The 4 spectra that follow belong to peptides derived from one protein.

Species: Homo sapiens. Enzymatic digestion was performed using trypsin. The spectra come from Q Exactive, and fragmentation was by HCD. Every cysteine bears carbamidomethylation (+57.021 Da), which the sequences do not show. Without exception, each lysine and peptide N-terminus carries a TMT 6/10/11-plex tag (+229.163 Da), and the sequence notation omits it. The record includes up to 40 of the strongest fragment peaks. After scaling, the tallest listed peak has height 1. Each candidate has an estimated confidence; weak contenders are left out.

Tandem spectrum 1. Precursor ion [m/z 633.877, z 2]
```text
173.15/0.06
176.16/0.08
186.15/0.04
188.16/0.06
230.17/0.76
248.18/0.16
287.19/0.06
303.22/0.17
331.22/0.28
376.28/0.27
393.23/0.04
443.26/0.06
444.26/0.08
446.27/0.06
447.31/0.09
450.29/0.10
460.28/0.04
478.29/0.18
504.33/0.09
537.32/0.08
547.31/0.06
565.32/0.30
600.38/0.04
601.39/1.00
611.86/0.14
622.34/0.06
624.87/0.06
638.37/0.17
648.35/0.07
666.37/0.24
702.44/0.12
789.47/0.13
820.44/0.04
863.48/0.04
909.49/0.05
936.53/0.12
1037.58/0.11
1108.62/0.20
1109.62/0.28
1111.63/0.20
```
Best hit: TFSTPGAK (99%)
Matched peaks: 230.17 cleaved tag | 303.22 a1 | 331.22 b1 | 376.28 y1 | 447.31 y2 | 450.29 a2 | 460.28 b2-H2O | 478.29 b2 | 504.33 y3 | 537.32 a3 | 547.31 b3-H2O | 565.32 b3 | 601.39 y4 | 624.87 parent-H2O++ | 638.37 a4 | 648.35 b4-H2O | 666.37 b4 | 702.44 y5 | 789.47 y6 | 820.44 b6 | 936.53 y7

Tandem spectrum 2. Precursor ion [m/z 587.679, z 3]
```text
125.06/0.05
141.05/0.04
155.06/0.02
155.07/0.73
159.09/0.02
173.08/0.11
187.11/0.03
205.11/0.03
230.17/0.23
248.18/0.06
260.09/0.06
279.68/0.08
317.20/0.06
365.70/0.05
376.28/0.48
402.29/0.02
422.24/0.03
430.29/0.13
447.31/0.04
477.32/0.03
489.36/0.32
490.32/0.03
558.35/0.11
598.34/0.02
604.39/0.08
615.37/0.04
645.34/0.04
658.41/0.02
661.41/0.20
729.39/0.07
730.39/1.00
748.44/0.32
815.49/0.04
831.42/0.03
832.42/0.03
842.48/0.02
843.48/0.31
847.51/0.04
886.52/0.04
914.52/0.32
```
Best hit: SLQGDLAVSGDIK (99%)
Matched peaks: 187.11 VS internal | 230.17 cleaved tag | 260.09 SGD internal | 317.20 b1 | 376.28 y1 | 402.29 a2 | 430.29 b2 | 489.36 y2 | 558.35 b3 | 598.34 b4-NH3 | 604.39 y3 | 615.37 b4 | 661.41 y4 | 730.39 b5 | 748.44 y5 | 815.49 a6 | 843.48 b6 | 847.51 y6 | 886.52 a7 | 914.52 b7

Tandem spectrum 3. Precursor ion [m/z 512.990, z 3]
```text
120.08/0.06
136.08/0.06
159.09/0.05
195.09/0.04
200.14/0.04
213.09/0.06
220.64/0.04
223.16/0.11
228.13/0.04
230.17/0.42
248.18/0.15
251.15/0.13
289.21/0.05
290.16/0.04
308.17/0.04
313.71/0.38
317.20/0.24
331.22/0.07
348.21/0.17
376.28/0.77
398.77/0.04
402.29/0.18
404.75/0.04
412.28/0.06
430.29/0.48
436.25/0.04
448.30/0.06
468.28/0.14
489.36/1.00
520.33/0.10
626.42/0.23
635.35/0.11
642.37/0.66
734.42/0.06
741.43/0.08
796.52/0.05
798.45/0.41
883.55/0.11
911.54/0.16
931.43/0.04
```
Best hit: SIPDVGLHLK (99%)
Matched peaks: 213.09 PD internal | 223.16 LH-CO internal | 230.17 cleaved tag | 251.15 LH internal | 289.21 a1 | 308.17 GLH internal | 313.71 y3++ | 317.20 b1 | 376.28 y1 | 398.77 y5++ | 402.29 a2 | 412.28 b2-H2O | 430.29 b2 | 448.30 y6++ | 489.36 y2 | 626.42 y3 | 642.37 b4 | 741.43 b5 | 796.52 y5 | 798.45 b6 | 883.55 a7 | 911.54 b7

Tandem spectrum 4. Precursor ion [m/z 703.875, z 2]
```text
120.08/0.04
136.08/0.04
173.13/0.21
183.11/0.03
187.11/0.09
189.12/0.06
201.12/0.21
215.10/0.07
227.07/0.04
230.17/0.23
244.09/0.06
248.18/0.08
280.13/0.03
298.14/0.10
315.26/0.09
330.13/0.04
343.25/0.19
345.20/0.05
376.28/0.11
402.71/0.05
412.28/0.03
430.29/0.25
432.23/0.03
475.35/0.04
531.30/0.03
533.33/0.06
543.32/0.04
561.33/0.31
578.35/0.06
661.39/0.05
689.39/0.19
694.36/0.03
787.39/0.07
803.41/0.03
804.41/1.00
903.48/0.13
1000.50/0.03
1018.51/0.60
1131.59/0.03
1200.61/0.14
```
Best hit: ISMQDVDLSLG (99%)
Matched peaks: 173.13 LS-CO internal | 183.11 LS-H2O internal | 187.11 DV-CO internal | 189.12 y2 | 201.12 LS internal | 215.10 DV internal | 230.17 cleaved tag | 244.09 QD internal | 315.26 a1 | 330.13 DVD internal | 343.25 b1 | 412.28 b2-H2O | 430.29 b2 | 533.33 a3 | 543.32 b3-H2O | 561.33 b3 | 661.39 a4 | 689.39 b4 | 787.39 b5-NH3 | 804.41 b5 | 903.48 b6 | 1000.50 b7-H2O | 1018.51 b7 | 1131.59 b8 | 1200.61 b9-H2O

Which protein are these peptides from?
Neuroblast differentiation-associated protein AHNAK (AHNAK, Q09666).